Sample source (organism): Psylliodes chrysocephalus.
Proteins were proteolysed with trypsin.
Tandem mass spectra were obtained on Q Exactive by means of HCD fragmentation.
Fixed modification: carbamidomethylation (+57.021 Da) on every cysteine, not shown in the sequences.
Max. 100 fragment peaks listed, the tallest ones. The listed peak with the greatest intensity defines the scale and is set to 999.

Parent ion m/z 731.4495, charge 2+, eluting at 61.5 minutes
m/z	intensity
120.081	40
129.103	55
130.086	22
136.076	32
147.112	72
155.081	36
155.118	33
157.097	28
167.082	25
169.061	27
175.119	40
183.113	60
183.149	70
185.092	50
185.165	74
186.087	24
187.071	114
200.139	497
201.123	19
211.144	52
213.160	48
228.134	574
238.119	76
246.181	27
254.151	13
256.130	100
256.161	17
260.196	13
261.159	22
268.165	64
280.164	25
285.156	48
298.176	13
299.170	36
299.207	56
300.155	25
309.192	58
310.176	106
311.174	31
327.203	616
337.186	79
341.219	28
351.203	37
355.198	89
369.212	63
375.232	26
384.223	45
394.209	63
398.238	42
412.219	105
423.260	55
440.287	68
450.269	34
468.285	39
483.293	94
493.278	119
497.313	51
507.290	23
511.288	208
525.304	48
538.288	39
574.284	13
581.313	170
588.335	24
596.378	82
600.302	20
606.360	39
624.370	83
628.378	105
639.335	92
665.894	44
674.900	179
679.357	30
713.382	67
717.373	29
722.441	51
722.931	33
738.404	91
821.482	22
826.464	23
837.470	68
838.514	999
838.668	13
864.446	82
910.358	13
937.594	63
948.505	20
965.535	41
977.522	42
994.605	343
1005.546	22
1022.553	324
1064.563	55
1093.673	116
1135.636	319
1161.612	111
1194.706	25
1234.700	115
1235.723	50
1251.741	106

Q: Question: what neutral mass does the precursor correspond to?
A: 1460.884 Da, the result of (m/z minus 1.00728) times 2.

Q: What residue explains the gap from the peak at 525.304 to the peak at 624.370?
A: The peaks are 99.066 apart, matching valine (V) with residue mass 99.068.

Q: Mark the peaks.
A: 175.119 -> y1 +R, 375.232 -> y3 +SI, 628.378 -> y6 +PGV, 838.514 -> y8 +PL, 937.594 -> y9 +V, 994.605 -> y10 +G, 1093.673 -> y11 +V, 1194.706 -> y12 +T, 1251.741 -> y13 +G, 674.900 -> y14++ +P, 211.144 -> b2 +IP, 268.165 -> b3 +G, 369.212 -> b4 +T, 468.285 -> b5 +V, 525.304 -> b6 +G, 624.370 -> b7 +V, 821.482 -> y8-NH3, 1234.700 -> y13-NH3, 665.894 -> y14-H2O++, 351.203 -> b4-H2O, 450.269 -> b5-H2O, 507.290 -> b6-H2O, 606.360 -> b7-H2O, 183.149 -> a2, 341.219 -> a4, 440.287 -> a5, 596.378 -> a7, 722.441 -> precursor-H2O++, 722.931 -> precursor-NH3++, 238.119 -> PGT-H2O internal, 254.151 -> GVP internal, 256.130 -> PGT internal, 355.198 -> PGTV internal, 412.219 -> PGTVG internal, 511.288 -> PGTVGV internal

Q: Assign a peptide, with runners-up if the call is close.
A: IPGTVGVPLPGVSIR
Reliability: 0.90
Probably mixed in: EGLPSLFENEVVK [z=2] - 147.112 -> y1, 187.071 -> b2, 246.181 -> y2, 300.155 -> b3, 588.335 -> y5, 717.373 -> y6, 864.446 -> y7, 1064.563 -> y9, 1161.612 -> y10